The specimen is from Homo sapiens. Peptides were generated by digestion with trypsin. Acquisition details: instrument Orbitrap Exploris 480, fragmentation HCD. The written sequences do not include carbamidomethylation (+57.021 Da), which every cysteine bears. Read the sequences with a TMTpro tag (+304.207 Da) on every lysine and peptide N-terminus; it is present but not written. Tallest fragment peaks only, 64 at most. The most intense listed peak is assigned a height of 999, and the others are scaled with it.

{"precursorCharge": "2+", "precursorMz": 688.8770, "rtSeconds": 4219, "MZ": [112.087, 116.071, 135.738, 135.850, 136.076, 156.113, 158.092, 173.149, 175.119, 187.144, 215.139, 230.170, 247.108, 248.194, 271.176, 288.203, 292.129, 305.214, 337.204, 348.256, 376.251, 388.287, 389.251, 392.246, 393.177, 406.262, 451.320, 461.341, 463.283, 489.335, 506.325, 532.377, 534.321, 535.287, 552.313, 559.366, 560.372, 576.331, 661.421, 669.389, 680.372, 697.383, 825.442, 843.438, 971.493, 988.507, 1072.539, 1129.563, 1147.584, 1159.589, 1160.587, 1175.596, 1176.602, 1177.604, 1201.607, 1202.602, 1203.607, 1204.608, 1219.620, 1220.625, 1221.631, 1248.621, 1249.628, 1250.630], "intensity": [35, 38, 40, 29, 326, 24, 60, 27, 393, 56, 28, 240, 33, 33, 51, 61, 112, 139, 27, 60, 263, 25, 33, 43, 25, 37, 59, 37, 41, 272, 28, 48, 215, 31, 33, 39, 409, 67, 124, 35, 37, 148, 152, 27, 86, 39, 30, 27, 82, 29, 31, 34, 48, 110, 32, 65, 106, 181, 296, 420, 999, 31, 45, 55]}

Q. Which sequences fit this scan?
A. {"TGAYQYTIR": "very high, 99%"}

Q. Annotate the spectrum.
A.
m/z 112.09: R-NH3 immonium
m/z 136.08: Y immonium
m/z 158.09: y1-NH3
m/z 175.12: y1
m/z 271.18: y2-NH3
m/z 288.20: y2
m/z 292.13: internal GAY
m/z 305.21: whole tag
m/z 389.25: y3
m/z 393.18: internal QYT
m/z 406.26: b1
m/z 463.28: b2
m/z 506.33: a3
m/z 534.32: b3
m/z 535.29: y4-NH3
m/z 552.31: y4
m/z 669.39: a4
m/z 680.37: y5
m/z 697.38: b4
m/z 825.44: b5
m/z 843.44: y6
m/z 971.49: y8
m/z 988.51: b6